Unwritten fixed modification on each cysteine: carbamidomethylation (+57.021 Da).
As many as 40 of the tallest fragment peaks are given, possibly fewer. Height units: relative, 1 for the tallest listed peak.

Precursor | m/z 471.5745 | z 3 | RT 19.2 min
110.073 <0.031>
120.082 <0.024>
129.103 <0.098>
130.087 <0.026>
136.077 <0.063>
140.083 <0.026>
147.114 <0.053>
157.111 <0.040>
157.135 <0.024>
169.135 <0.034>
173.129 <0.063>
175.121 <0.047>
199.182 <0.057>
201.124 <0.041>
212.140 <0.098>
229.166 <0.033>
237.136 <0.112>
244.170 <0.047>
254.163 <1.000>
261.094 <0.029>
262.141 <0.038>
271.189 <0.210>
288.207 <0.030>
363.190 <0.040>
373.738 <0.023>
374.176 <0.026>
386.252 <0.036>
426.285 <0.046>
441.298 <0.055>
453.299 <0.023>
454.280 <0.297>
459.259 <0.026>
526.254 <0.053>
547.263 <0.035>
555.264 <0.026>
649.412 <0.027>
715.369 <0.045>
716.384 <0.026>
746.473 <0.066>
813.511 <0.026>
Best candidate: TGKPM[Dioxidation]INLYTDK - tentative, 40%
Observed mass: 1411.702 Da
Fragment matches: y1 +K (147.114); y2 +D (262.141); y3 +T (363.190); y4 +Y (526.254); b5 (547.263); y1-H2O (129.103); y1-NH3 (130.087); y9-NH3²⁺ (555.264); imm(Y) (136.077)

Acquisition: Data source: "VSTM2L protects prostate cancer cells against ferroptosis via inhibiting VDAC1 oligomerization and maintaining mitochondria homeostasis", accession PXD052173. Sample: Homo sapiens. Anti-Flag immunoprecipitation with protein A/G agarose from LNCaP lysates, SDS-PAGE, Coomassie staining, excision of differential bands, in-gel digestion; LC-MS/MS on Q Exactive HF. Sample conditions: strain: LNCaP; material: cells; health: prostate cancer; genotype: overexpression of 3xFlag-VSTM2L; treatment: anti-Flag pull-down of VSTM2L; extract: anti-Flag immunoprecipitate, gel bands. Proteolysis: trypsin. Fragmentation: HCD; instrument: Q Exactive HF.